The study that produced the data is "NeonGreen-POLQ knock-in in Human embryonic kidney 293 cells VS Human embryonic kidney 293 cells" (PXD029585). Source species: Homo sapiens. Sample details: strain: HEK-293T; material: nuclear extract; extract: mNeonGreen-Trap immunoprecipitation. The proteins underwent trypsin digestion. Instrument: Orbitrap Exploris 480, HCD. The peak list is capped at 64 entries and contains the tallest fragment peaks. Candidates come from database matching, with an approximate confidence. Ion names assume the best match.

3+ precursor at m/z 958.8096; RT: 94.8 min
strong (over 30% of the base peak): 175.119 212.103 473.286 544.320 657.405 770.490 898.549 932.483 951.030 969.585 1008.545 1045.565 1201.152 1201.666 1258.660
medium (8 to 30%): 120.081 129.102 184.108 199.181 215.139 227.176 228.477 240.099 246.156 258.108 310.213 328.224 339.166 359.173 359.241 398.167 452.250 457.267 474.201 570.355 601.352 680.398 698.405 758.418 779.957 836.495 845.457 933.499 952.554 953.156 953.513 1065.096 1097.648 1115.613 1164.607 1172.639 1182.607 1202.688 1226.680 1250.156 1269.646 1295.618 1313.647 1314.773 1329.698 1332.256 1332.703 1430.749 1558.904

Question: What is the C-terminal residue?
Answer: Arginine, R.

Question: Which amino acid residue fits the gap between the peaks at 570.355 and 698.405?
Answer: The gap comes to 128.050. The residue that fits is glutamine (Q), residue mass 128.059.

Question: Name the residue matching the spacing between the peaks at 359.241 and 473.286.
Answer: The residue mass of asparagine (N) is 114.043, which matches the gap of 114.045.

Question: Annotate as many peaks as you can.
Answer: y1 = 175.119, a2 = 199.181, internal-LT = 215.139, b2 = 227.176, internal-EQ-H2O = 240.099, y2 = 246.156, internal-EQ = 258.108, b3-H2O = 310.213, b3 = 328.224, y3 = 359.241, internal-PQGD = 398.167, internal-LTLE = 457.267, y4 = 473.286, y5 = 544.320, b5 = 570.355, y6 = 657.405, b6-H2O = 680.398, b6 = 698.405, y7 = 770.490, y8 = 898.549, y9-NH3 = 952.554, y9 = 969.585, y10 = 1097.648, b11-H2O = 1164.607, b11 = 1182.607, y11 = 1226.680, b12-H2O = 1295.618, b12 = 1313.647, y12 = 1329.698, y13 = 1430.749

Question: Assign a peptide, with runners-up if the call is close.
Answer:
1. LLTLEQPQGDSMMTCEQAQLLANLAR: 0.99

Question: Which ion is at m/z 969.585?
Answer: It is y9 at m/z 969.585: the last 9 residues (AQLLANLAR), charge 1+.

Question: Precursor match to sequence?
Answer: The calculated m/z comes out at 958.8101, for an error of -0.5 ppm.

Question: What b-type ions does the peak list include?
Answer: b2, b3, b5, b6, b11 and b12.

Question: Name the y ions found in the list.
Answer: y1, y2, y3, y4, y5, y6, y7, y8, y9, y10, y11, y12 and y13.